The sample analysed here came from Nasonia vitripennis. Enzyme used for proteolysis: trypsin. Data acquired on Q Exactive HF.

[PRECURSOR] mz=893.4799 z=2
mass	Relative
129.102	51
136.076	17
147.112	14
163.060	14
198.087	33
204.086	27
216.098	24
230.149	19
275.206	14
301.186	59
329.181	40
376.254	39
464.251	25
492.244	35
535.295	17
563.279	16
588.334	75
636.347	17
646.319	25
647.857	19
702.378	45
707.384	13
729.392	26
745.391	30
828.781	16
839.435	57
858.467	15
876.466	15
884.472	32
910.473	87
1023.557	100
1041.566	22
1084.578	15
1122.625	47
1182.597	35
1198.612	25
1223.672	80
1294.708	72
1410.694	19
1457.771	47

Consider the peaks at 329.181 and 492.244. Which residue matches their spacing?
It works out to 163.063, which fits tyrosine (Y) (residue mass 163.063).

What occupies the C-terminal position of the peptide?
K, that is, lysine.

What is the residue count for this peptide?
It has 17 residues.

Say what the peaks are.
ion	m/z
y9	1023.557
y8	910.473
y11	1223.672
y5	588.334
y12	1294.708
a4	301.186
y7	839.435
y1-H2O	129.102
y13	1457.771
y10	1122.625
y6	702.378
b4	329.181
y3	376.254
b5	492.244
b3-H2O	198.087
p-H2O 2+	884.472
b8-H2O	745.391
y13 2+	729.392
b7-H2O	646.319
b12	1198.612
a5	464.251
b3	216.098
y12 2+	647.857
b14	1410.694
internal-TK	230.149
immonium Y	136.076
b6	563.279
b11	1084.578
b9-H2O	858.467
y1	147.112
y2	275.206

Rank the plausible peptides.
ASGLYATVIAHNPDTKK [0.99]

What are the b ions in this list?
b3, b4, b5, b6, b11, b12 and b14.